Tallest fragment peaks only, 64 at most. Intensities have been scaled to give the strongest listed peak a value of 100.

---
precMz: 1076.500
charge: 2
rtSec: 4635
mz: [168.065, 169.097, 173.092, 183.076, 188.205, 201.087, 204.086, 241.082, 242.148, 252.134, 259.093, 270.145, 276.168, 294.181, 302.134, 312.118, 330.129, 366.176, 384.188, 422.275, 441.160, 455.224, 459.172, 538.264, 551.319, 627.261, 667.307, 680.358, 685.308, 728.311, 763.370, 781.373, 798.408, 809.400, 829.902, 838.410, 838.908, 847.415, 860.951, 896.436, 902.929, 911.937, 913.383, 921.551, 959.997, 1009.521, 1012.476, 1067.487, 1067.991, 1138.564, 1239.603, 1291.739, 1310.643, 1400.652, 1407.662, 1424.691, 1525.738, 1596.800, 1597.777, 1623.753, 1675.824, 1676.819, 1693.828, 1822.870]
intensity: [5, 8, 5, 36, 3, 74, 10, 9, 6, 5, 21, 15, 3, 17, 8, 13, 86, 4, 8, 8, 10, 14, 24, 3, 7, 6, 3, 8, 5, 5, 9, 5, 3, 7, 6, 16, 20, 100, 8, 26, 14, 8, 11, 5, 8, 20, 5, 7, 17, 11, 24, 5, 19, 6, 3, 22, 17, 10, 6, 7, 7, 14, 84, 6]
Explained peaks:
y_15(2+) 847.415
b_3 330.129
y_15 1693.828
b_2 201.087
b_2-18 183.076
y_7 896.436
b_4 459.172
y_10 1239.603
y_12 1424.691
internal EE 259.093
y_15-17(2+) 838.908
y_8 1009.521
y_11 1310.643
prec-17(2+) 1067.991
y_13 1525.738
y_2 294.181
y_15-18(2+) 838.410
internal PAT 270.145
y_16-18(2+) 902.929
y_15-18 isotope 1676.819
internal PATNA 455.224
b_3-18 312.118
y_9 1138.564
b_9 913.383
b_4-18 441.160
internal EE-18 241.082
y_13(2+) 763.370
internal PATN 384.188
internal PA 169.097
a_3 302.134
y_16(2+) 911.937
y_3 422.275
y_5 680.358
y_4 551.319
y_6 809.400
y_15-18 1675.824
prec-18(2+) 1067.487
y_16 1822.870
b_6 627.261
internal PAT-18 252.134
a_2 173.092
b_7 728.311
y_12-17 1407.662
Best match: (+42.01)-SAEEPATNATELSEEEKFK
Assignment confidence: 99%
PTMs: acetylation on the N-terminus; From protein: cAMP-regulated phosphoprotein 19 (NEMVEDRAFT_v1g247595, A7SV53)

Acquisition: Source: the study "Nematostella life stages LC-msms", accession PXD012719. The sample under study is from Nematostella vectensis. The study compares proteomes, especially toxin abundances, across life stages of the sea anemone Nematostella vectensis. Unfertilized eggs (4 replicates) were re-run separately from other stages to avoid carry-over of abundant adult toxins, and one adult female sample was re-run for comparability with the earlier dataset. The digestion used trypsin. The instrument in this experiment was Q Exactive; ions were fragmented by HCD.